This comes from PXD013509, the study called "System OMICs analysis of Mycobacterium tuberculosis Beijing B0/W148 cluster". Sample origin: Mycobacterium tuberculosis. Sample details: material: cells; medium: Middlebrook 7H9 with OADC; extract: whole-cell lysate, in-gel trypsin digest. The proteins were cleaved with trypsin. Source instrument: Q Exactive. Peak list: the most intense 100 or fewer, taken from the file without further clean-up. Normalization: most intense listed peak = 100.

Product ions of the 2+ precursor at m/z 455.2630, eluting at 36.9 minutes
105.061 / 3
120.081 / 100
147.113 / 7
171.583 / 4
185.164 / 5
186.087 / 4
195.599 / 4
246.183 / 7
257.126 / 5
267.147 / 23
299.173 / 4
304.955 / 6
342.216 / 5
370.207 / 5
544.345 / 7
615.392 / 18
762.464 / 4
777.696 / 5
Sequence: FFAGQLVK (confident)
PTMs: none | Chemical formula: C45H68N10O10 | Theoretical neutral mass: 908.5120 Da | Precursor error: -0.6 ppm | Matched intensity: 83%
Annotated peaks: 120.081 immonium F; 147.113 y1; 186.087 internal-GQ; 246.183 y2; 257.126 internal-AGQ; 267.147 a2; 299.173 internal-GQL; 544.345 y5; 615.392 y6; 762.464 y7